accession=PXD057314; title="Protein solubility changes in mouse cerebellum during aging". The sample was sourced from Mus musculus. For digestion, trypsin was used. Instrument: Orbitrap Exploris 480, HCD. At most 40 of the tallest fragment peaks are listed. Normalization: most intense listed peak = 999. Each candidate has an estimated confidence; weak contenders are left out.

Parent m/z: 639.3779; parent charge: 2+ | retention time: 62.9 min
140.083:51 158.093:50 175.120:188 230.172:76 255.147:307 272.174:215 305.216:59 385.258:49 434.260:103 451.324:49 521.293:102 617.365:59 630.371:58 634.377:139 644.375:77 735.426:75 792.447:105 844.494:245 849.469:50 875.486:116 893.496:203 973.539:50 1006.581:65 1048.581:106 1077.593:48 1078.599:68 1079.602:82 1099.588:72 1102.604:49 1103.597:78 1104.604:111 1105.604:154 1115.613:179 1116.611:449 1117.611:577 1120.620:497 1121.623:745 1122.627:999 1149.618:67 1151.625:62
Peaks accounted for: 175.120: y1 +R, 272.174: y2 +P, 385.258: y3 +L, 644.375: y6 +TGT, 844.494: y8 +SI, 434.260: b1 +[+304.2071]-E, 521.293: b2 +S, 634.377: b3 +I, 735.426: b4 +T, 792.447: b5 +G, 893.496: b6 +T, 1006.581: b7 +L, 158.093: y1-NH3, 255.147: y2-NH3, 875.486: b6-H2O, 630.371: prec-H2O(2+), 305.216: intact tag
Sequences that fit:
- [+304.2071]-ESITGTLPR	0.99
Elemental formula: C49[13C]7H97N13[15N]2O18; Theoretical neutral mass: 1276.7312 Da; Precursor mass error: +7.9 ppm; Backbone bonds with an ion: 8 of 8; Taxon: Mus musculus; Precursor neutral mass: 1276.741 Da